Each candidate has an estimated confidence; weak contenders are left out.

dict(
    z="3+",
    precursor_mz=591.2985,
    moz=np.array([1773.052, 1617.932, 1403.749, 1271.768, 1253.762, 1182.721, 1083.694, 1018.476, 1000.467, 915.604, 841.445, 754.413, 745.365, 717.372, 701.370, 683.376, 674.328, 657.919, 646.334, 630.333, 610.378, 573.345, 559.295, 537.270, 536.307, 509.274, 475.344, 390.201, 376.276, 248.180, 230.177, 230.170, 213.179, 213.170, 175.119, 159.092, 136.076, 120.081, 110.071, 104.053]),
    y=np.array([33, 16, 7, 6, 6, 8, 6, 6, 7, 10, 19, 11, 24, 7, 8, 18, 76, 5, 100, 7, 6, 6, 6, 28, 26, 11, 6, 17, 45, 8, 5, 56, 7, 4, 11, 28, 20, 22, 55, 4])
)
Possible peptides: {"(tmt)-C(cam)FHAWSAFC(cam)K(tmt)": "confident"}
Precursor error: -0.2 ppm
Share of listed intensity explained: 74%
Bonds covered: 9 of 9
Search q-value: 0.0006
Protein: Protein flightless-1 homolog (FLII, Q13045)
Location: 1257-1266
Taxon: Homo sapiens
Order not fixed by the main ion series: none
Fragment ions:
110.071 → imm(H)
120.081 → imm(F)
159.092 → imm(W)
230.170 → tag ion
376.276 → y1
390.201 → b1
509.274 → a2
536.307 → y2
537.270 → b2
646.334 → a3
674.328 → b3
683.376 → y3
717.372 → a4
745.365 → b4
754.413 → y4
841.445 → y5
1000.467 → b6-H2O
1018.476 → b6

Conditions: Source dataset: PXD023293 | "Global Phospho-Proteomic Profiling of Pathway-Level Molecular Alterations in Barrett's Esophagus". Species of origin: Homo sapiens. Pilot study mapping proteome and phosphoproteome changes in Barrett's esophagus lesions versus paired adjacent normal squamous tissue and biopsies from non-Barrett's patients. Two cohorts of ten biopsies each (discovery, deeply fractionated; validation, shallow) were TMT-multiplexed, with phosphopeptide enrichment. The sample: material: esophageal biopsy; multiplexed: Barrett's esophagus, paired adjacent normal and non-Barrett's control biopsies. Digest: trypsin. The experiment used Q Exactive HF-X as its mass spectrometer. The peak lists were processed by MaxQuant, which moves fragments of known charge to their 1+ m/z.